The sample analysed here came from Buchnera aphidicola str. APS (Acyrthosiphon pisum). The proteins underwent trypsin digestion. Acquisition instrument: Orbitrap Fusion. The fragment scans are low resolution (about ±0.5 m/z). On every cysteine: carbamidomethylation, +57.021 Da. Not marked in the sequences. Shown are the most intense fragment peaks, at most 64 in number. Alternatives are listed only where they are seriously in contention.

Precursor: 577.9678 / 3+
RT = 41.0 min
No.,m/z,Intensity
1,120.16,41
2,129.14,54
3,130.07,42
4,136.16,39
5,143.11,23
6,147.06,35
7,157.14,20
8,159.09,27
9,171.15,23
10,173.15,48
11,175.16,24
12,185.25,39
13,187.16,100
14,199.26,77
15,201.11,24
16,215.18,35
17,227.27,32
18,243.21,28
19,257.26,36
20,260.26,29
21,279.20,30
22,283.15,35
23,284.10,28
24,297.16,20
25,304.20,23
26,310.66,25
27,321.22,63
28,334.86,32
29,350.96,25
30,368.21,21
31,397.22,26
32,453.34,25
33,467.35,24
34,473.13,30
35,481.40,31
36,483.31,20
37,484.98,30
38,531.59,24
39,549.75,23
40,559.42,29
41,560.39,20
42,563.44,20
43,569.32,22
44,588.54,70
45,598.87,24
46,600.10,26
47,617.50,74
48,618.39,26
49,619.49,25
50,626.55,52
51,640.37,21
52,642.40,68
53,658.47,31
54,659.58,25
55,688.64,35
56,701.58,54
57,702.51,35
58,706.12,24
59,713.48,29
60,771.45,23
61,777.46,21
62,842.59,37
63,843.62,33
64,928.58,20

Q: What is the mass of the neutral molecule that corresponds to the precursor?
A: First m/z − 1.00728, then × 3: 1730.882 Da.

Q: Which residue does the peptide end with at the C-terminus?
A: K, that is, lysine.

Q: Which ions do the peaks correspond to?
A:
m/z 147.06: y1
m/z 658.47: y5
m/z 771.45: y6
m/z 842.59: y7
m/z 549.75: y10++
m/z 626.55: y12++
m/z 368.21: b3
m/z 777.46: b8
m/z 129.14: y1-H2O
m/z 640.37: y5-H2O
m/z 120.16: a1
m/z 283.15: a2
m/z 481.40: b10++ or b4
m/z 136.16: imm Y
m/z 159.09: imm W

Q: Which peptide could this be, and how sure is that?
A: M[Oxidation]YGLPGAALAIWHTSK
Probability: 99%

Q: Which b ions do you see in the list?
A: b3 and b8.